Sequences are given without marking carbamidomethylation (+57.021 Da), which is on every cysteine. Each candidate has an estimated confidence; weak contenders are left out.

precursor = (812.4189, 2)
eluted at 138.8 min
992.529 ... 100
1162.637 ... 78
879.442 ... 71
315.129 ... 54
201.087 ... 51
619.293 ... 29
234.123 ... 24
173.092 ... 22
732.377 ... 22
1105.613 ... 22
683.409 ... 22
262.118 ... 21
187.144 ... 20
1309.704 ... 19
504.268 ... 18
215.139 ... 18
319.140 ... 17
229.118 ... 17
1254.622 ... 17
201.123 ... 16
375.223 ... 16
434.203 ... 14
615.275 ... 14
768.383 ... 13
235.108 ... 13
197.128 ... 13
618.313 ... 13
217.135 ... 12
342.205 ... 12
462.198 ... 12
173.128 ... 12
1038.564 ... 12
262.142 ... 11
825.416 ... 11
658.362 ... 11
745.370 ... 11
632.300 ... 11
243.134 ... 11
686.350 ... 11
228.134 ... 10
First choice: AENFGIIFIDEIDK
Probability correct: 99%
Modifications: none | Molecular formula: C75H114N16O24 | Calculated monoisotopic mass: 1622.8192 Da | Matched intensity: 78% | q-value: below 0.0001 | Species: Aquifex aeolicus | Neutral mass: 1622.823 Da
Ions assigned: [(173.092, "a2"), (201.087, "b2"), (201.123, "internal-ID-CO"), (215.139, "internal-EI-CO"), (229.118, "internal-ID"), (234.123, "internal-NF-CO"), (243.134, "internal-EI"), (262.118, "internal-NF"), (262.142, "y2"), (315.129, "b3"), (319.140, "internal-NFG"), (375.223, "y3"), (434.203, "a4"), (462.198, "b4"), (504.268, "y4"), (615.275, "b6-NH3"), (619.293, "y5"), (632.300, "b6"), (732.377, "y6"), (768.383, "y13-NH3++"), (879.442, "y7"), (992.529, "y8"), (1105.613, "y9"), (1162.637, "y10"), (1309.704, "y11")]

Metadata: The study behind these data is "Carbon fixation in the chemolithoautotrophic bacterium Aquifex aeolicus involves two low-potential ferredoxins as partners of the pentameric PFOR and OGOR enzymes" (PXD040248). Species: Aquifex aeolicus. The sample: strain: VF5; material: cells; medium: SME mineral medium with H2/CO2 and thiosulfate; time: late exponential phase; extract: soluble fraction. Digestion enzyme: trypsin. Instrument used: Q Exactive. Fragmentation used: HCD.